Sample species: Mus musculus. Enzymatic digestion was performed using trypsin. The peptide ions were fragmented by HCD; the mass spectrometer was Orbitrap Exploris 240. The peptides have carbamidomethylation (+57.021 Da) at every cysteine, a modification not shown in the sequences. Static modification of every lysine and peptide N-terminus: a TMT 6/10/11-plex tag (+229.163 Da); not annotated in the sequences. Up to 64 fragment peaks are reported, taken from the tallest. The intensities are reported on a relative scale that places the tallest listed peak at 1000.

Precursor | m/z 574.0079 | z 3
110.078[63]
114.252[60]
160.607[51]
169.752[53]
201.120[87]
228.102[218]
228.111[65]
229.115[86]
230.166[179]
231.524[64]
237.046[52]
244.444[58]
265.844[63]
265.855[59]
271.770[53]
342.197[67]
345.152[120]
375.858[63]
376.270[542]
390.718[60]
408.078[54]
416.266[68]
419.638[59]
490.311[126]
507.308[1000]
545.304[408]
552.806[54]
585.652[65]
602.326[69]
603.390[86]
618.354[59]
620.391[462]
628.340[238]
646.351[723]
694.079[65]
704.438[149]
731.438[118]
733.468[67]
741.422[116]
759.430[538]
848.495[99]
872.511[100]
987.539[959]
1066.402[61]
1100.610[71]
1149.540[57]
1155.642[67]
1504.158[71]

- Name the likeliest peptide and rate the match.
  SVETLLDLIMK, probability 0.99

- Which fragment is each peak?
  201.120	internal VE-CO
229.115	internal VE
230.166	cleaved tag
342.197	internal LLD
376.270	y1
416.266	b2
507.308	y2
545.304	b3
618.354	a4
620.391	y3
628.340	b4-H2O
646.351	b4
731.438	a5
733.468	y4
741.422	b5-H2O
759.430	b5
848.495	y5
872.511	b6
987.539	b7

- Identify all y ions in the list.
  y1, y2, y3, y4 and y5.

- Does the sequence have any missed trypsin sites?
  No missed cleavages.

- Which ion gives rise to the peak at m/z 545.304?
  Ion: b3. m/z: 545.304. Corresponds to the first 3 residues (SVE), charge 1+.

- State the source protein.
  Ras-related protein Rab-27B (Rab27b, Q99P58), residues 173 to 183.